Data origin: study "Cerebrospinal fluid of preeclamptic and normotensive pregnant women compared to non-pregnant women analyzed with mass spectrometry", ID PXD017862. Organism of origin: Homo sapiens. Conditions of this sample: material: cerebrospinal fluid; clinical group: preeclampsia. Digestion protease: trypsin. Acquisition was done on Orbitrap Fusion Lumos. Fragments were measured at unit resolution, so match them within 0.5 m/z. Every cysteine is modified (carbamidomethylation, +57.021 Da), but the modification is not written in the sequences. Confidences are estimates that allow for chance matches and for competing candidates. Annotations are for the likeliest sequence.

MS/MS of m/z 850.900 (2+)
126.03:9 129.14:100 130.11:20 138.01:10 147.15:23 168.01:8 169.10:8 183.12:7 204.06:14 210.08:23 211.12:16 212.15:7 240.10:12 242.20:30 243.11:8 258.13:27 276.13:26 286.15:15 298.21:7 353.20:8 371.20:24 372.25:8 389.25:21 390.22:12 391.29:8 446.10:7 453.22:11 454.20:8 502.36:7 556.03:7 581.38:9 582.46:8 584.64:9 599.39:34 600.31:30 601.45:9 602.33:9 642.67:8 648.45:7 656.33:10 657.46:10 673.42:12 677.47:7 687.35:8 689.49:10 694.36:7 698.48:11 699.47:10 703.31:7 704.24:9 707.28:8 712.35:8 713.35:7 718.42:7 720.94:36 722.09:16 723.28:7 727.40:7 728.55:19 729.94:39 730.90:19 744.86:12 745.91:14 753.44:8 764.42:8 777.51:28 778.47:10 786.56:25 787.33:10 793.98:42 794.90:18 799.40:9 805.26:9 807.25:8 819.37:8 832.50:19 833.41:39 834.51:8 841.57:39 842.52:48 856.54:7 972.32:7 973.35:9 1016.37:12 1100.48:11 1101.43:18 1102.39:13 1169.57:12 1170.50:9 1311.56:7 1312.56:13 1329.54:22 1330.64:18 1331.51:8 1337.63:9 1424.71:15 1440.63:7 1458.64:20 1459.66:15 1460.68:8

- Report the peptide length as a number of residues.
  14 residues.

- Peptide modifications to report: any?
  Yes, the peptide carries oxidation on M3.

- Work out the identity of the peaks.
  - y2-H2O, 258.13
- y2, 276.13
- y3 or b3, 390.22
- y11 2+ or b11 2+, 656.33
- y6-H2O, 687.35
- a6, 718.42
- y12-H2O 2+, 720.94
- y12 2+, 729.94
- b7, 833.41
- b7 iso1, 834.51
- parent-H2O 2+, 841.57
- y12-H2O, 1440.63
- y12, 1458.64
- y12 iso1, 1459.66

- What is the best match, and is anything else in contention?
  KNM[Oxidation]IENSYLSDNTR (prob. 99%)

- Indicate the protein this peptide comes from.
  Rho GTPase-activating protein 5 (ARHGAP5, Q13017), residues 942 to 955.